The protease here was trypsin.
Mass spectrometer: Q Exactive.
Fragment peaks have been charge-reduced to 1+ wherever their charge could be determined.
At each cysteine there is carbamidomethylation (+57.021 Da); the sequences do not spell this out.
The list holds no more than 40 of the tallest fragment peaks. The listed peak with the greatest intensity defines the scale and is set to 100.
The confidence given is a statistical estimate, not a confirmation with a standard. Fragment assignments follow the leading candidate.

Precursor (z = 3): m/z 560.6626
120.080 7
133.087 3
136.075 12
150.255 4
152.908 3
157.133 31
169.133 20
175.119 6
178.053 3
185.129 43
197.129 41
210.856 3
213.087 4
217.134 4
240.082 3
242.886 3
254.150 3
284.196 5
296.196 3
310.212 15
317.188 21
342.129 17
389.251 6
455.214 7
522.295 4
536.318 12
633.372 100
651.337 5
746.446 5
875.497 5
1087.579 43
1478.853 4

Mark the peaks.
175.119: y1, 389.251: y3, 536.318: y4, 633.372: y5, 317.188: y5^2, 746.446: y6, 875.497: y7, 1087.579: y9, 185.129: b2, 284.196: b3, 157.133: a2, 169.133: int. VP-28, 197.129: int. VP, 213.087: int. PD, 296.196: int. VPV, 310.212: int. LVP, 342.129: int. PDE, 455.214: int. LPDE, 522.295: int. PVLPD, 651.337: int. PVLPDE, 120.080: imm. F

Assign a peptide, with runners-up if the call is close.
- ALVPVLPDELPFTLR, very high

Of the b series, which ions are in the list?
b2 and b3.

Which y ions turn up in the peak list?
y1, y3, y4, y5, y6, y7 and y9.